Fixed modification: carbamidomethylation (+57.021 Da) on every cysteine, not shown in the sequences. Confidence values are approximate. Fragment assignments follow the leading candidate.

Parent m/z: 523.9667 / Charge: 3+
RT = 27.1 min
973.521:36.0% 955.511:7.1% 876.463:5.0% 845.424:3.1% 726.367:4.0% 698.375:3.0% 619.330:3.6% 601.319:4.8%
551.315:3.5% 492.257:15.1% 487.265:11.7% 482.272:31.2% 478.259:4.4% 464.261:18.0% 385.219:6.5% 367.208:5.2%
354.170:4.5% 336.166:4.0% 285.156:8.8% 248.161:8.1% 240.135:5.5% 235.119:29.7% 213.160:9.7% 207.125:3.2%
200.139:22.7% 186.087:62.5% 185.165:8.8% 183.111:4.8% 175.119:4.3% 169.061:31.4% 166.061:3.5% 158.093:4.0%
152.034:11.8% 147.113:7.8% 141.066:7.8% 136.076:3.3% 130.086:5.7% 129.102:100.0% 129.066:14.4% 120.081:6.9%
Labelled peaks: 147.113 = y_1 +K, 248.161 = y_2 +T, 385.219 = y_3 +H, 482.272 = y_4 +P, 619.330 = y_5 +H, 876.463 = y_8 +GSI, 973.521 = y_9 +P, 487.265 = y_9++, 551.315 = y_10++ +K, 186.087 = b_2 +GQ, 285.156 = b_3 +V, 129.102 = y_1-H2O, 130.086 = y_1-NH3, 367.208 = y_3-H2O, 464.261 = y_4-H2O, 601.319 = y_5-H2O, 955.511 = y_9-H2O, 478.259 = y_9-H2O++, 169.061 = b_2-NH3, 158.093 = a_2, 185.165 = int. VL-CO, 200.139 = int. AK, 207.125 = int. HP-CO, 213.160 = int. VL, 235.119 = int. HP, 336.166 = int. PHT, 492.257 = int. PGSIH
Peptide: GQVLAKPGSIHPHTK
ID confidence: 99%
Cleavages seen: 10 of 14; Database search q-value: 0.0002; Protein: Elongation factor Tu (tuf, Q73PN3); Protein positions: 291-305; Species: Treponema denticola; Residues the ladder does not order: G1-Q2, L4-A5, G8-I10

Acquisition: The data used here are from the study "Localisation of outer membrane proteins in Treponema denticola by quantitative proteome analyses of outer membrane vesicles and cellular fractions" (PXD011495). Organism(s): Treponema denticola ATCC 35405. The digest was prepared with trypsin. MS instrument: Q Exactive.